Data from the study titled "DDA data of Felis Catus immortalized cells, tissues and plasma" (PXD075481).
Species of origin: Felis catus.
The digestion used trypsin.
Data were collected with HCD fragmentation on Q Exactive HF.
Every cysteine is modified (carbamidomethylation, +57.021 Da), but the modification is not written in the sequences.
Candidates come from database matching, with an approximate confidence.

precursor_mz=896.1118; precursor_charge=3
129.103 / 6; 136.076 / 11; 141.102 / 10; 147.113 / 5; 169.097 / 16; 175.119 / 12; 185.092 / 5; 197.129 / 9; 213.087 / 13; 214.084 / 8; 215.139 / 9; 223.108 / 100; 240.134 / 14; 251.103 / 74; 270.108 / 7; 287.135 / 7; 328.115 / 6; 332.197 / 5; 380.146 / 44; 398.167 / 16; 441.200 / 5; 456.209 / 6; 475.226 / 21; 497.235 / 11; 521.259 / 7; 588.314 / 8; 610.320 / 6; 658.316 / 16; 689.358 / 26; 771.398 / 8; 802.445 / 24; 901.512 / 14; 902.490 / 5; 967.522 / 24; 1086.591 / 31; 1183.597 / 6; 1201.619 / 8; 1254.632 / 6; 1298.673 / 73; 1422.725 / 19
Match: GSSGSVDETLFALPAASEPVIHSSAEK - high, 90%
Chemical formula: C116H184N30O43
Error: +0.1 ppm
Share of listed intensity explained: 15%
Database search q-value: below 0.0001
Source protein: Reticulon (RTN4, A0ABI7VS56)
Protein positions: 181-207
Species: Felis catus
Precursor neutral mass: 2685.314 Da
Order taken from the database: G1-L13, P14-A15, S17-E18, P19-V20, S23-E26
Peak assignments:
* 129.103 = y1-H2O
* 147.113 = y1
* 214.084 = b3-H2O
* 521.259 = y5
* 658.316 = y6
* 771.398 = y7
* 967.522 = y9
* 1183.597 = y11
* 1254.632 = y12
* 1422.725 = y14